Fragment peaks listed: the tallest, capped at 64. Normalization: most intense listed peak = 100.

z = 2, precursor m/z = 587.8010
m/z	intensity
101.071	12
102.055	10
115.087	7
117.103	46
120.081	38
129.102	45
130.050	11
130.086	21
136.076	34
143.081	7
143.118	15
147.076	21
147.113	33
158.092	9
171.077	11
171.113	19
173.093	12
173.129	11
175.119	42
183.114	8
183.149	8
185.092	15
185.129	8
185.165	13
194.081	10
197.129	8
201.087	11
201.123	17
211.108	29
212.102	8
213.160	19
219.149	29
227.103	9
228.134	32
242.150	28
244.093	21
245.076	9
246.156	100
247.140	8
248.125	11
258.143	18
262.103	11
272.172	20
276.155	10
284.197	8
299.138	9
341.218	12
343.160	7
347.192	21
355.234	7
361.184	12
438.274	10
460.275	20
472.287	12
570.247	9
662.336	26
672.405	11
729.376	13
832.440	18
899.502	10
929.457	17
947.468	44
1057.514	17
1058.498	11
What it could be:
1. VQDGLSDIAEK (prob. 0.99)
Molecular formula: C49H83N13O20
Calculated mass: 1173.5877 Da
Error: -0.2 ppm
Explained intensity: 34%
Bonds covered: 7 of 10
Protein's organism: Homo sapiens
Measured neutral mass: 1173.587 Da
Order taken from the database: V1-Q2, G4-L5, S6-D7
Peak identities:
101.071	12	immonium Q
102.055	10	immonium E
115.087	7	unknown
117.103	46	unknown
120.081	38	unknown
129.102	45	y1-H2O
130.050	11	unknown
130.086	21	y1-NH3
136.076	34	unknown
143.081	7	unknown
143.118	15	unknown
147.076	21	unknown
147.113	33	y1
158.092	9	unknown
171.077	11	unknown
171.113	19	unknown
173.093	12	unknown
173.129	11	unknown
175.119	42	unknown
183.114	8	unknown
183.149	8	unknown
185.092	15	unknown
185.129	8	unknown
185.165	13	unknown
194.081	10	unknown
197.129	8	unknown
201.087	11	unknown
201.123	17	unknown
211.108	29	b2-NH3
212.102	8	unknown
213.160	19	unknown
219.149	29	unknown
227.103	9	unknown
228.134	32	b2
242.150	28	unknown
244.093	21	unknown
245.076	9	unknown
246.156	100	unknown
247.140	8	unknown
248.125	11	unknown
258.143	18	y2-H2O
262.103	11	unknown
272.172	20	unknown
276.155	10	y2
284.197	8	unknown
299.138	9	unknown
341.218	12	unknown
343.160	7	b3
347.192	21	y3
355.234	7	unknown
361.184	12	unknown
438.274	10	unknown
460.275	20	y4
472.287	12	unknown
570.247	9	unknown
662.336	26	y6
672.405	11	unknown
729.376	13	unknown
832.440	18	y8
899.502	10	unknown
929.457	17	y9-H2O
947.468	44	y9
1057.514	17	y10-H2O
1058.498	11	y10-NH3

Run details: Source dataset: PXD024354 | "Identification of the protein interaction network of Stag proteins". Taxon: Homo sapiens. The sample: strain: HCT116 RAD21-mAID-mClover OsTIR1; material: chromatin-bound protein immunoprecipitate. Digestion was done with trypsin. Recorded on Q Exactive. Processing: isotope clusters collapsed and converted to charge 1; other peaks left as measured.